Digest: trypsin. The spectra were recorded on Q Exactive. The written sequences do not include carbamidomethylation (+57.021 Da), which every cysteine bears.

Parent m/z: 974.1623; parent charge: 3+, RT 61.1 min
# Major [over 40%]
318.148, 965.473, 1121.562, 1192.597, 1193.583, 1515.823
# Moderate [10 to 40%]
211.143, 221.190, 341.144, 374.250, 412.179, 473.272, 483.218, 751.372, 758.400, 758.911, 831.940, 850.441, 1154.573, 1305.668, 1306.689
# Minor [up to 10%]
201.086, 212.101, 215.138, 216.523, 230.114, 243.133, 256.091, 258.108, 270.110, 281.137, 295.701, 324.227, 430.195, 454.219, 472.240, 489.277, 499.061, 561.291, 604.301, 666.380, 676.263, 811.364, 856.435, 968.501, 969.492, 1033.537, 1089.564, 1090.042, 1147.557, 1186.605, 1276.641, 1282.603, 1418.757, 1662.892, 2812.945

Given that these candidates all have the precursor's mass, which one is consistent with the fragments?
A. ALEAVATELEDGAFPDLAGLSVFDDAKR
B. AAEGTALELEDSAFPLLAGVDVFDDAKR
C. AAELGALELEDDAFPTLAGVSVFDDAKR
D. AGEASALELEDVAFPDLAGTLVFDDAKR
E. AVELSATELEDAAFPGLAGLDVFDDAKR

Choice B (AAEGTALELEDSAFPLLAGVDVFDDAKR). Matches (b and y ions) = 5 for A, 19 for B, 5 for C, 7 for D and 6 for E.

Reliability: confident, 99%
Identified fragments:
mz,ion
1515.823,y14
1121.562,y10
1192.597,y11
965.473,y8
758.400,y14++
850.441,y7
1305.668,y12
751.372,y6
483.218,b6-H2O
211.143,int. PL
374.250,y3
412.179,b5-H2O
831.940,y15++
1662.892,y15
1418.757,y13
243.133,int. LE
489.277,y4
212.101,int. GTA-H2O
324.227,int. PLL
215.138,int. LE-CO
258.108,int. AEG
604.301,y5
856.435,b9
1089.564,y20++
430.195,b5
968.501,y18++
201.086,int. AE
561.291,y10++
230.114,int. GTA